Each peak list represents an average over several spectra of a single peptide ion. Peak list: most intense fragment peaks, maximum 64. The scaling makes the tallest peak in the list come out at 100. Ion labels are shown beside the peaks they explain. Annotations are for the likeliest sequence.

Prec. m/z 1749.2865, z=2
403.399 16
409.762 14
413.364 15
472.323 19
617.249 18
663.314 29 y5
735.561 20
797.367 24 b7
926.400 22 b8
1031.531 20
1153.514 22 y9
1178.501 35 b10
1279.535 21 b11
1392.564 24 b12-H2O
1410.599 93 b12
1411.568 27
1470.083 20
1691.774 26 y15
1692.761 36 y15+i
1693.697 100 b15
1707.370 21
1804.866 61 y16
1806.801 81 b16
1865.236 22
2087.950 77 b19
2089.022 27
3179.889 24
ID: AHC(+57.02)LSEVEHDTMPADLPAIAADFVEDQEVC(+57.02)K [90%]
Mods: carbamidomethylation on C3 and carbamidomethylation on C30
Formula: C148H229N39O53S3
Calculated monoisotopic mass: 3496.5585 Da
Explained intensity: 71%
Bond coverage: 10 of 30

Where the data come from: Sample from Mus musculus. Ion dissociation was performed by HCD.